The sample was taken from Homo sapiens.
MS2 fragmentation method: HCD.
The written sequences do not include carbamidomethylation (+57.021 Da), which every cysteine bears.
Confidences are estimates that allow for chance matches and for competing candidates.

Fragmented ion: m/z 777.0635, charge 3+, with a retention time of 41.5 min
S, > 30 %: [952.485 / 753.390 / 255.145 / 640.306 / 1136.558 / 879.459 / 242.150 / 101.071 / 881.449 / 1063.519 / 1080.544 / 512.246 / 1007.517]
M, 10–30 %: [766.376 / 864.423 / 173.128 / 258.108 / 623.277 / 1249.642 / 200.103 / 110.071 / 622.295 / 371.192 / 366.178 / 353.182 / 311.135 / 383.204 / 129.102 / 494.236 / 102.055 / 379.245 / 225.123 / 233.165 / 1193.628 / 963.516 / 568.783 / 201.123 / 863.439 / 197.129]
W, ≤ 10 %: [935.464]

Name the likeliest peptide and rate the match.
KLHEEEIQELQAQIQEQHV
Match probability: 99%
Other possibilities: n/a

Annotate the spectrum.
* 101.07 = immonium Q
* 102.06 = immonium E
* 110.07 = immonium H
* 200.10 = internal QA
* 242.15 = internal IQ
* 255.15 = y2
* 258.11 = internal QE
* 353.18 = internal EIQ-H2O
* 366.18 = y3-NH3
* 371.19 = internal EIQ
* 379.25 = b3
* 383.20 = y3
* 494.24 = y4-H2O
* 512.25 = y4
* 568.78 = b9^2
* 622.30 = y5-H2O
* 623.28 = y5-NH3
* 640.31 = y5
* 753.39 = y6
* 766.38 = b6
* 863.44 = y7-H2O
* 864.42 = y7-NH3
* 879.46 = b7
* 881.45 = y7
* 935.46 = y8-NH3
* 952.49 = y8
* 1007.52 = b8
* 1063.52 = y9-NH3
* 1080.54 = y9
* 1136.56 = b9
* 1193.63 = y10
* 1249.64 = b10